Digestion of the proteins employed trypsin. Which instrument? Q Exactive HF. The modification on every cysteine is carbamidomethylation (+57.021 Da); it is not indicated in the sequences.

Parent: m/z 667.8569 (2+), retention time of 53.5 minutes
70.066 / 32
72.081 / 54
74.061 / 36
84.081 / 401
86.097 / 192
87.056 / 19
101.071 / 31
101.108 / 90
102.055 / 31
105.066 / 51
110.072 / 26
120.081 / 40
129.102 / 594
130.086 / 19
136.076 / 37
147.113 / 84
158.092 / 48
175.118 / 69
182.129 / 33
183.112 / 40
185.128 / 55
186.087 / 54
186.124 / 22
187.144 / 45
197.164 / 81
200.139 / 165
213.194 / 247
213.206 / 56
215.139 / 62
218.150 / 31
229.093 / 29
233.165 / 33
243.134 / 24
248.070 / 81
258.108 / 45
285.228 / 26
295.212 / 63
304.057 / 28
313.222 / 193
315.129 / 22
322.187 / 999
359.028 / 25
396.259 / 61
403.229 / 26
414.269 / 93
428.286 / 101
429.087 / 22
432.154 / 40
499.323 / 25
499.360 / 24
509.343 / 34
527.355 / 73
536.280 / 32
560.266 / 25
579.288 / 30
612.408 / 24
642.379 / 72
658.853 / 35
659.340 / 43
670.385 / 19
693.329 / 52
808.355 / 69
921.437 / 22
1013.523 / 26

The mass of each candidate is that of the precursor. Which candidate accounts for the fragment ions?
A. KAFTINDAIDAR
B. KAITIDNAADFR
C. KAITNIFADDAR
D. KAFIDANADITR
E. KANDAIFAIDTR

KAITIDNAADFR, candidate B. For the b and y ions, the match counts are 2 for A, 12 for B, 5 for C, 2 for D and 2 for E.

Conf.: high
Peak identities: [(74.061, "imm T"), (84.081, "imm K-NH3"), (86.097, "imm L/I"), (87.056, "imm N"), (101.108, "a1"), (120.081, "imm F"), (158.092, "y1-NH3"), (175.118, "y1"), (182.129, "b2-H2O"), (183.112, "b2-NH3"), (185.128, "AI internal"), (186.087, "NA internal"), (187.144, "IT-CO internal"), (200.139, "b2"), (215.139, "IT internal"), (258.108, "AAD internal"), (285.228, "a3"), (295.212, "b3-H2O"), (313.222, "b3"), (322.187, "y2"), (396.259, "b4-H2O"), (414.269, "b4"), (499.360, "a5"), (509.343, "b5-H2O"), (527.355, "b5"), (579.288, "y5"), (642.379, "b6"), (658.853, "precursor-H2O²⁺"), (659.340, "precursor-NH3²⁺"), (693.329, "y6"), (808.355, "y7"), (921.437, "y8"), (1013.523, "b10")]